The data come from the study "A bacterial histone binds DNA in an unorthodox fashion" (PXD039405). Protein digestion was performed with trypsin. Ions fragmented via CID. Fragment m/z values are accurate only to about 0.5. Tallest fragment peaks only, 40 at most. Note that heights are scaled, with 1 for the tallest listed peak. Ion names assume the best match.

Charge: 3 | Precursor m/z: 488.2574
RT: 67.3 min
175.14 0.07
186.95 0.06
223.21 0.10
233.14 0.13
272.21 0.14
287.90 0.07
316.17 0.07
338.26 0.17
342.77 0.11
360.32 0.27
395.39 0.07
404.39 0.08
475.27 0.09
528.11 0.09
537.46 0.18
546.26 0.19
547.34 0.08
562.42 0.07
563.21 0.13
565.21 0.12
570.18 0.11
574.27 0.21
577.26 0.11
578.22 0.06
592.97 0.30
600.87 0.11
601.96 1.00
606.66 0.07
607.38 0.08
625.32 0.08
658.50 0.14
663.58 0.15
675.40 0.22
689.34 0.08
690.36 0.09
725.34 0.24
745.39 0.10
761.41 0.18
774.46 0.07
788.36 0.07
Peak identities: 601.96 (y11^2), 592.97 (y11-18^2), 360.32 (y3), 675.40 (y6), 574.27 (y5), 537.46 (y10^2), 338.26 (y6^2), 658.50 (y12^2), 233.14 (a2), 475.27 (y4), 689.34 (b6), 175.14 (y1), 788.36 (b7), 287.90 (y5^2), 774.46 (y7)
Likeliest peptide: M(+15.99)IEEGLVTVN(+0.98)GKR [99%]
Error: +0.4 ppm; Explained intensity: 53%; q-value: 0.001; From protein: Pseudouridylate synthase (B9G79_03090, A0A1Z3N574); Observed mass: 1461.750 Da; Residues whose order the peaks leave open: E4-L6, G11-K12